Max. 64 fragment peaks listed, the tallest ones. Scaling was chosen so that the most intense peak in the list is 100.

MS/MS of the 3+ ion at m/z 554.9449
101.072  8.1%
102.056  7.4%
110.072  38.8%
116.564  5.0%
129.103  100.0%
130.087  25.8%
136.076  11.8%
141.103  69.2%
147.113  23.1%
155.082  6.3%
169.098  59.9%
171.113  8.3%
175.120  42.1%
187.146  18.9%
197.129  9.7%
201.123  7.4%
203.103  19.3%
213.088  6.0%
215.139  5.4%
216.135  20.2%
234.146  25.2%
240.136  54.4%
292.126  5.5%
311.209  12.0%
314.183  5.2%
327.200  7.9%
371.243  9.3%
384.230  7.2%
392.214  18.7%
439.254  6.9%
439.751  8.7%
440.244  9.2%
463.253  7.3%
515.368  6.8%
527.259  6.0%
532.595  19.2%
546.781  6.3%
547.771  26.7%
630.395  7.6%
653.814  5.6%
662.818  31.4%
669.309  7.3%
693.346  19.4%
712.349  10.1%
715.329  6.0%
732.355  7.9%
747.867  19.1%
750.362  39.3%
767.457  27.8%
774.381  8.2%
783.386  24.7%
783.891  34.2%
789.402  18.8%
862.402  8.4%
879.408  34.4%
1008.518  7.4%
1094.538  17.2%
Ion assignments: y1 147.113, y2 234.146, y4 392.214, y5 463.253, y7 693.346, y8 750.362, y9 879.408, y11 1094.538, y11++ 547.771, y13++ 662.818, y14++ 712.349, y15++ 747.867, y16++ 783.386, b2 169.098, b3 240.136, b5 440.244, y1-H2O 129.103, y1-NH3 130.087, y2-H2O 216.135, y8-H2O 732.355, y13-H2O++ 653.814, y16-H2O++ 774.381, b11-H2O++ 527.259, a2 141.103, internal AV 171.113, internal VT 201.123, imm. E 102.056, y16++ iso1 783.891
Candidates:
- PAAVTESKEGTEASASK (0.99)
Molecular formula: C68H115N19O29
Calculated mass: 1661.8108 Da
Error: +1.2 ppm
Protein match: Signal peptide peptidase (HM13, Q8TCT9)
Protein positions: 354-370

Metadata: The sample material stems from Homo sapiens. Conditions of this sample: material: cell line; strain: OVCA433. The experiment used HCD for fragmentation.